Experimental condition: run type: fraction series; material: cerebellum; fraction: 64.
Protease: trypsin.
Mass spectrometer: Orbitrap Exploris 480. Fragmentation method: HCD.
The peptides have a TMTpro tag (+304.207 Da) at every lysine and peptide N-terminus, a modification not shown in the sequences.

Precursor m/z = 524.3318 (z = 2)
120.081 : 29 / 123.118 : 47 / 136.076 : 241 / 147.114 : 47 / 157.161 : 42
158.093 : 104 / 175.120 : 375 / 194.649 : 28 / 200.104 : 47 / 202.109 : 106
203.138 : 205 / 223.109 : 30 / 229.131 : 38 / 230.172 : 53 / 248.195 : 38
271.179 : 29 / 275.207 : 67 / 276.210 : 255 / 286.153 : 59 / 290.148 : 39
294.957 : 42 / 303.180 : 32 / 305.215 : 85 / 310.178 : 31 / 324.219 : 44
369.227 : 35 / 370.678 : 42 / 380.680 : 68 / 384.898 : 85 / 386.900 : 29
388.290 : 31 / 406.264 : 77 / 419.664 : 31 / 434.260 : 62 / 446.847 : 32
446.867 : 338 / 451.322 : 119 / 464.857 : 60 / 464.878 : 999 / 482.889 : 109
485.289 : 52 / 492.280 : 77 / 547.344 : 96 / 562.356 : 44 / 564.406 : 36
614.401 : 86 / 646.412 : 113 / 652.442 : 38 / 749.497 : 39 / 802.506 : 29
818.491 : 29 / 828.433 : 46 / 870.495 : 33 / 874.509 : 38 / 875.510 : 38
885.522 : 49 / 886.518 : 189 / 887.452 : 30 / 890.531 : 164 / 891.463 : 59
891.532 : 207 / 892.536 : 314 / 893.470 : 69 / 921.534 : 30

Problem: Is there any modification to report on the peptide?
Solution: No, nothing to report.

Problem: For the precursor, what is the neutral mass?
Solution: Computed: 1046.649 Da. Method: (m/z − 1.00728) × 2.

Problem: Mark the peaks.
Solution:
- 175.120: y1
- 303.180: y3
- 614.401: y6
- 434.260: b1
- 547.344: b2
- 646.412: b3
- 802.506: b5
- 158.093: y1-NH3
- 229.131: y2-NH3
- 286.153: y3-NH3
- 406.264: a1
- 305.215: cleaved tag

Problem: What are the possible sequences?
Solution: ELVVGAR (high, 98%)